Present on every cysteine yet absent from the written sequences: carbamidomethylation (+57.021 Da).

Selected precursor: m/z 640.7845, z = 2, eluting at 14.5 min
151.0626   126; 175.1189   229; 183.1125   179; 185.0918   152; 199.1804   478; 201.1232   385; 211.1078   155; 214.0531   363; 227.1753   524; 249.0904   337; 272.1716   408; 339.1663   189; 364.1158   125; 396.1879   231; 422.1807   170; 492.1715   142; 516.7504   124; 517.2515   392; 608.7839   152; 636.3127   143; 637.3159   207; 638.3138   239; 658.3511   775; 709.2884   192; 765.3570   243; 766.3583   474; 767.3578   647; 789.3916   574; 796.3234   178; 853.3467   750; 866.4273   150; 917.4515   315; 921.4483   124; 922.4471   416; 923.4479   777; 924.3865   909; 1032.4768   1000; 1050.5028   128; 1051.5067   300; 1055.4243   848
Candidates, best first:
* TM[Oxidation]DQMGSEIPR 99%
Matched intensity: 30%; Cleavages seen: 6 of 10; Neutral mass: 1279.554 Da; Stretches of unproven order: T1-M2, G6-I9
Peak identities: y9 (1032.48), y6 (658.35), y7 (789.39), y2 (272.17), b2 (249.09), y8 (917.45), y1 (175.12), b2-64 (185.09), precursor-64(2+) (608.78), b4 (492.17), b3 (364.12)
Apparently also in the isolation window: EVQGVETISCR (2+, m/z 639.31): y3 (422.18), y5 (636.31), y6 (765.36), y8 (921.45)

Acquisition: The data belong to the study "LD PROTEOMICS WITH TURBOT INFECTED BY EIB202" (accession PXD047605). organism=Scophthalmus maximus. Sample details: material: liver lipid droplets; time: 48 hours post-injection; treatment: PBS injection (control). Proteins were digested with trypsin. Fragmentation: HCD; instrument: Q Exactive HF.